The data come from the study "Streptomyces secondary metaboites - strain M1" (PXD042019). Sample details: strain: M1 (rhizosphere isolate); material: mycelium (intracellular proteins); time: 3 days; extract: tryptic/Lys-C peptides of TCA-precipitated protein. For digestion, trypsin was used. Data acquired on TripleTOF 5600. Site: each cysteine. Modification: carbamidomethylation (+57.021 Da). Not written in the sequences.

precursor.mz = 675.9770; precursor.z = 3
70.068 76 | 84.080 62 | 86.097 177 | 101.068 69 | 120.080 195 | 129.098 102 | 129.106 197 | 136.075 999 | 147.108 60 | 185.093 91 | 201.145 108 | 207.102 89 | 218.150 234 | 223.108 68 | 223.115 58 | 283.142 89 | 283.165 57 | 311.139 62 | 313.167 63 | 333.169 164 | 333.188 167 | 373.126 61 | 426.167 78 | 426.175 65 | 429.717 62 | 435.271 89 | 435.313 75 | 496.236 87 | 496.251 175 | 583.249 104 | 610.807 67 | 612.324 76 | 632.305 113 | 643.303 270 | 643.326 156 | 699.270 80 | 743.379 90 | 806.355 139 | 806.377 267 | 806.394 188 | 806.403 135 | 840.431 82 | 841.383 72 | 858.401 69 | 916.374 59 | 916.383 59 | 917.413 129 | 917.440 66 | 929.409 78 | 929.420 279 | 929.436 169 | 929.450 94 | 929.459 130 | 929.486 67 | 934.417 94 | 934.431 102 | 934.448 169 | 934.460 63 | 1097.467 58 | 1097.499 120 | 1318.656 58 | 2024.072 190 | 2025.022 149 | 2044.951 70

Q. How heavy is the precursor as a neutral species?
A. 2024.909 Da, obtained as 3 × (m/z − 1.00728).

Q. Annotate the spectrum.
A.
y2: 218.15
y4: 496.24
y5: 643.30
y6: 806.38
y7: 934.43
y8: 1097.50
b2: 185.09
b6: 612.32
b7: 743.38
b8: 858.40
b9: 929.44
y7-NH3: 917.41
b8-NH3: 841.38
internal YF-CO: 283.14
internal YF: 311.14
internal FYD: 426.17
imm. P: 70.07
imm. K-NH3: 84.08
imm. L/I: 86.10
imm. F: 120.08
imm. Y: 136.08

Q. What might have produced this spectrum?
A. SPGKELMDAYQYFYDAK [very likely]

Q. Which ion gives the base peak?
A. The ion observed at m/z 136.075 is imm. Y. It represents the immonium ion of tyrosine.

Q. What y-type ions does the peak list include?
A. y2, y4, y5, y6, y7 and y8.

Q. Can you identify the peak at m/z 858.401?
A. m/z: 858.401 | Ion: b8 | Description: the first 8 residues (SPGKELMD), charge 1+